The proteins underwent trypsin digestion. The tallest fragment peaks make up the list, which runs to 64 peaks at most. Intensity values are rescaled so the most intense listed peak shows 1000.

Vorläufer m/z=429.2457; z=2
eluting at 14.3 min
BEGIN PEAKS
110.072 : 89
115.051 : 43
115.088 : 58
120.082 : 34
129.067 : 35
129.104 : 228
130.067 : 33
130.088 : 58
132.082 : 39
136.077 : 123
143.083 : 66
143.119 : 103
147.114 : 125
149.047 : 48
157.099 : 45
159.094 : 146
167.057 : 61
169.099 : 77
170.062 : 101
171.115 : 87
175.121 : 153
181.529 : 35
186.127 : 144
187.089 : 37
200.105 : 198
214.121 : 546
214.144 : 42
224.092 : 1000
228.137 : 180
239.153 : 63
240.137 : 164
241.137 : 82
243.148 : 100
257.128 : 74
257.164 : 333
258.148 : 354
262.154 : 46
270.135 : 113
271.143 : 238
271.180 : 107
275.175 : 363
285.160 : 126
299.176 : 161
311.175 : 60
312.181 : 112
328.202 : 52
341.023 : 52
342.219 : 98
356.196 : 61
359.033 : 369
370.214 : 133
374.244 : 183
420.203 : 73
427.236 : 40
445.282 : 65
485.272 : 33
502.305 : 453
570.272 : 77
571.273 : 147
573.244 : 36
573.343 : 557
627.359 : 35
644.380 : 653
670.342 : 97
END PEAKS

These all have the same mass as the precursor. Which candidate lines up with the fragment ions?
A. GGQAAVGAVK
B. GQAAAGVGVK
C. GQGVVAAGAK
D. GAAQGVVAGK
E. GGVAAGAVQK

GGVAAGAVQK, labeled E.

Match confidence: secure
Interpreted peaks: {"644.380": "y7", "573.343": "y6", "214.121": "b3", "502.305": "y5", "275.175": "y2", "258.148": "y2-NH3", "257.164": "y2-H2O", "271.143": "int AAGA", "129.104": "y1-H2O", "200.105": "int AAG", "374.244": "y3", "228.137": "int GVA", "299.176": "int AVQ", "186.127": "a3", "285.160": "b4", "147.114": "y1", "445.282": "y4", "356.196": "b5", "130.088": "y1-NH3", "328.202": "a5", "115.051": "b2", "627.359": "y7-NH3"}